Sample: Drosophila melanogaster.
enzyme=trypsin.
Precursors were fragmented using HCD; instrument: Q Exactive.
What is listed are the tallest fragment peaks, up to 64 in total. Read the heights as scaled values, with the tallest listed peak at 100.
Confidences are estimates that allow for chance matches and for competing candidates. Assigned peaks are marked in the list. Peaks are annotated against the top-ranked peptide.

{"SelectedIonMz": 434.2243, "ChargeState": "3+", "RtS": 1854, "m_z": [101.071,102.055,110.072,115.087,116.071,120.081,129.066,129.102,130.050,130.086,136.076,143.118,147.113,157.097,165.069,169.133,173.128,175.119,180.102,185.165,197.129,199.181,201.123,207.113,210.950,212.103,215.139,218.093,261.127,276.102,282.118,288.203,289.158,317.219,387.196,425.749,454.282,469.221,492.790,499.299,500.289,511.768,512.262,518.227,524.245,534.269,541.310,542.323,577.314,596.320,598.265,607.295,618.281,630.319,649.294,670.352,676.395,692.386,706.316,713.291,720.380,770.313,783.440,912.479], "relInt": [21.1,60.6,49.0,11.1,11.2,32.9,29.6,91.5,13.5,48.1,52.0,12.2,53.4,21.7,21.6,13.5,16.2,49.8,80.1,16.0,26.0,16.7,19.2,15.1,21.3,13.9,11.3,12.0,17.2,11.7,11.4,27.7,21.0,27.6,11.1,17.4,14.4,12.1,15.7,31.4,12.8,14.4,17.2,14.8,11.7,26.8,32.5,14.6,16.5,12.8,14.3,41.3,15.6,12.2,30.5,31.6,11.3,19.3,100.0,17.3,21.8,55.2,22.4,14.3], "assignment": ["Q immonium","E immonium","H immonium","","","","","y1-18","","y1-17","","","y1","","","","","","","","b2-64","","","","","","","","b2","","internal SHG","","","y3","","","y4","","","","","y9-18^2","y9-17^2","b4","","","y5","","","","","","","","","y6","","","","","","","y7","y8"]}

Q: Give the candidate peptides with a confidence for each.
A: IM[Oxidation]QEIESHGIK
P(correct): 99%

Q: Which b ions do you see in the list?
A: b2 and b4.

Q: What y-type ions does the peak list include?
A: y1, y3, y4, y5, y6, y7 and y8.